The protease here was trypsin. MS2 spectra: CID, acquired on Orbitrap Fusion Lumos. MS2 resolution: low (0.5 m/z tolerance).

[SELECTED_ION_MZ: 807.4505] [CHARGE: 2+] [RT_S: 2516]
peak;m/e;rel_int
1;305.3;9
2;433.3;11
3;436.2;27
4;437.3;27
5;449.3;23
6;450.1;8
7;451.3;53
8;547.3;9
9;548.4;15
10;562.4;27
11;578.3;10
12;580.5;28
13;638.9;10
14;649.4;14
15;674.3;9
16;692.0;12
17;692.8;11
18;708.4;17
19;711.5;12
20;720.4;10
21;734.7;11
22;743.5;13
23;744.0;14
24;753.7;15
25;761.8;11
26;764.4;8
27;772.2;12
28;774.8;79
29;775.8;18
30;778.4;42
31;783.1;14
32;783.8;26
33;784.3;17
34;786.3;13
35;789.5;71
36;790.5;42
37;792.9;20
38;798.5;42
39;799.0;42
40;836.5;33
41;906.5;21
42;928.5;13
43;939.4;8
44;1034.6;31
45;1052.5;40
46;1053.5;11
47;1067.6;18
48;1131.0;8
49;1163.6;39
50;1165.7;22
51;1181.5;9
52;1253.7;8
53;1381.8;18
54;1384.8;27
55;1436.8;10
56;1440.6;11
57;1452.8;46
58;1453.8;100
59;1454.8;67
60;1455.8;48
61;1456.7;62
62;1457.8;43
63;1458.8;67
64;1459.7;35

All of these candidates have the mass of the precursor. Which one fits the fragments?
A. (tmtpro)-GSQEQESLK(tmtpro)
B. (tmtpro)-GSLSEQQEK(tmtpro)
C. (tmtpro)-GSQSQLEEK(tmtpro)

Answer: B
Count the b and y ions that match: 4 for A, 13 for B and 7 for C.

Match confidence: firm, 99%
Identified fragments: {"451.3": "y1", "778.4": "b5", "798.5": "precursor-H2O++", "1052.5": "y6", "1163.6": "b8", "836.5": "y4", "1034.6": "b7", "580.5": "y2", "562.4": "b3", "449.3": "b2", "1165.7": "y7", "906.5": "b6", "708.4": "y3", "649.4": "b4", "433.3": "y1-H2O", "1053.5": "y6 iso1", "450.1": "b2 iso1"}